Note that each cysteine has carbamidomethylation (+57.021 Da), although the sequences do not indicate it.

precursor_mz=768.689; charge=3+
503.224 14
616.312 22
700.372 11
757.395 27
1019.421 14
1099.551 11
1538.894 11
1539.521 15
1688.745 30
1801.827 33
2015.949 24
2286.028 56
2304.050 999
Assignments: b3 (503.224), b4 (616.312), y6 (700.372), y7 (757.395), b7 (1019.421), y10 (1099.551), y14 (1688.745), y15 (1801.827), y16 (2015.949), parent (2304.050)
Candidates, best first:
- CQK[hydroxyisobutyryl]ICDQWDNLGSLTHSR 40%

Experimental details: The origin of the sample is Mus musculus. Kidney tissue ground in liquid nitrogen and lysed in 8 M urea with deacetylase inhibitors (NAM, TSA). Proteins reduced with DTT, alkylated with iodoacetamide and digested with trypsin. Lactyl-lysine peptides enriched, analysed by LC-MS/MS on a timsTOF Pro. Recorded for this sample: material: kidney. Proteolytic enzyme: trypsin. Acquired on timsTOF Pro. These are deconvoluted peaks, so an ion of higher charge, the precursor included, can appear at its 1+ m/z.